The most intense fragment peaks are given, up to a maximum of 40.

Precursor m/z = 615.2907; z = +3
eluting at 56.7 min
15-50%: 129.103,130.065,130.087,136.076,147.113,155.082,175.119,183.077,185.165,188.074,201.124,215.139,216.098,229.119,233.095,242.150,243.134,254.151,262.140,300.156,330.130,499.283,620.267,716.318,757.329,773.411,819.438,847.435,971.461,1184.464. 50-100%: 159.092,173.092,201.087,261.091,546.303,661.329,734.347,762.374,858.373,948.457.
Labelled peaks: y1 +K (147.113); y2 +D (262.140); y5 +GWD (620.267); y6 +H (757.329); y7 +T (858.373); y8 +L (971.461); y12++ (716.318); b2 +EA (201.087); b3 +V (300.156); b13++ (734.347); y1-H2O (129.103); y1-NH3 (130.087); b2-H2O (183.077); a2 (173.092); int EEA (330.130); immonium W (159.092)
Proposed peptides:
1) EAVIEEAMLTHGWDDK - high
Mass error: +2.4 ppm | Cleavages seen: 10 of 15 | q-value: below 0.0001 | Neutral mass: 1842.850 Da | Residues the ladder does not order: E1-A2, E5-M8, G12-W13

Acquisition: The enzyme used for digestion was trypsin. Fragmented by HCD.